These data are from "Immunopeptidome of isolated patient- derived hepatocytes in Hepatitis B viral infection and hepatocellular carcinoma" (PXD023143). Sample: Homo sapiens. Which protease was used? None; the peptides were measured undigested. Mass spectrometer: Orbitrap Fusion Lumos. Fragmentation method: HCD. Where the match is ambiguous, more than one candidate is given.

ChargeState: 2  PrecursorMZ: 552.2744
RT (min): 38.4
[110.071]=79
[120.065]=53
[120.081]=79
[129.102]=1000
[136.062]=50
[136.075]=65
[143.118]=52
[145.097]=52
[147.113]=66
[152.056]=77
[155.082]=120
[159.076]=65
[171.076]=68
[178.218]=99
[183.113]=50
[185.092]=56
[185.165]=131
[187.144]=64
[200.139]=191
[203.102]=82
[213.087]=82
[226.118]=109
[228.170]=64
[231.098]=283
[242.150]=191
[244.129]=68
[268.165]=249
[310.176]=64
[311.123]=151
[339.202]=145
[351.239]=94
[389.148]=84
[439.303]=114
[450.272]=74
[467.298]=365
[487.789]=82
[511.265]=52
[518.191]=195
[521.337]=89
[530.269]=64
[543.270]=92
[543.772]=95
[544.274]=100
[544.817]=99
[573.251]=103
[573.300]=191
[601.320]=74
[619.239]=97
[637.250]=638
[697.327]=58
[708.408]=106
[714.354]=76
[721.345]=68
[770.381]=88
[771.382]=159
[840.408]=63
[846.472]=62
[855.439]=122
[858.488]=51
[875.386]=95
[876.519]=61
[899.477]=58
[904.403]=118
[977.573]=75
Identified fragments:
637.250 → y6+
467.298 → b5+
231.098 → y2-H2O+
268.165 → int. PGI
518.191 → int. PSGM[+15.9949]E
200.139 → b2+
339.202 → int. APGI
855.439 → b9+
904.403 → y9+
439.303 → a5+
226.118 → int. APG
708.408 → b8+
573.251 → y6-CH4SO+
544.274 → prec-H2O++ iso2
619.239 → y6-H2O+
543.772 → prec-H2O++ iso1
543.270 → prec-H2O++
389.148 → int. PSGM[+15.9949]
450.272 → b5-NH3+
840.408 → y9-CH4SO+
120.065 → y1+
183.113 → b2-NH3+
Peptide: KAPGIPSGM[+15.9949]ET (0.99)
Calculated mass: 1102.5329 Da
Precursor error: +1.3 ppm
Matched intensity: 44%
Backbone bonds with an ion: 5 of 10
Protein match: Sulfotransferase 1A1 (SULT1A1, P50225)
Taxon: Homo sapiens
Measured neutral mass: 1102.534 Da
Stretches of unproven order: K1-A2, P3-I5, P6-G8